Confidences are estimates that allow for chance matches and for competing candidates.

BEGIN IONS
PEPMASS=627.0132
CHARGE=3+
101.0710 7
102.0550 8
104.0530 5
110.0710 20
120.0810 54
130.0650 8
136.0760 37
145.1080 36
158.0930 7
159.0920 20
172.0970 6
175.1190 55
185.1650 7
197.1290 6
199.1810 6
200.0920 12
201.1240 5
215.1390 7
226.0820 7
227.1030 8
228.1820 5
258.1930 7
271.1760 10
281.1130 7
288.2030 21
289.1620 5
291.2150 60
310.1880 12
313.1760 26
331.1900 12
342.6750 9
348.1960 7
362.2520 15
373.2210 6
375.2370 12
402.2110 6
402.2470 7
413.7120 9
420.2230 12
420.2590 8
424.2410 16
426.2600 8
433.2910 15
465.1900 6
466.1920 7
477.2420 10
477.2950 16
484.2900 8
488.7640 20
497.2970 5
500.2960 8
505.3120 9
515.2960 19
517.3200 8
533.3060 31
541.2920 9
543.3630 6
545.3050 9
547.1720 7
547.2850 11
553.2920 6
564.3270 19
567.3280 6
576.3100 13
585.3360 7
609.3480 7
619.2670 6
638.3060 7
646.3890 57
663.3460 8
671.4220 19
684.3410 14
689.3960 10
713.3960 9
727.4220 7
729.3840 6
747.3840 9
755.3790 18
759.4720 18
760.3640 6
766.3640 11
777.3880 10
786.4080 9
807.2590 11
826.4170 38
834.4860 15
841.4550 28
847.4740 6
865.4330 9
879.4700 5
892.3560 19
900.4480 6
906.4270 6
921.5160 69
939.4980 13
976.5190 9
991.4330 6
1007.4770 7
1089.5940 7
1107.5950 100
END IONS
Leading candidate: [iTRAQ4plex]-TSSLLILTENENEK[iTRAQ4plex]
P(correct): 99%
Alternative assignments: none found
Modified residues: an iTRAQ 4-plex tag on the N-terminus and an iTRAQ 4-plex tag on K14 | Elemental formula: C75[13C]6H139N19[15N]2O29 | Matched intensity: 21% | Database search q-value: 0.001 | Protein match: Serine/threonine-protein kinase MRCK beta (Cdc42bpb, Q7TT50) | Position in protein: 1190-1203 | Organism: Mus musculus | Precursor neutral mass: 1878.018 Da
Explained peaks:
- y_1, 291.2150
- y_2, 420.2590
- y_4, 663.3460
- y_5, 777.3880
- y_6, 906.4270
- y_7, 1007.4770
- b_3, 420.2230
- b_4, 533.3060
- b_5, 646.3890
- b_6, 759.4720
- y_2-18, 402.2470
- y_5-17, 760.3640
- b_3-18, 402.2110
- b_4-18, 515.2960
- a_4, 505.3120
- Imm-E, 102.0550
- intact tag, 145.1080

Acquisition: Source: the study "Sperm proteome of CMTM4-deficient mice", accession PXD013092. This one is from Mus musculus. Conditions of this sample: material: sperm; itraq mix: Cmtm4 knockout and wild type. Enzymatic digestion was performed using trypsin. Source instrument: Q Exactive.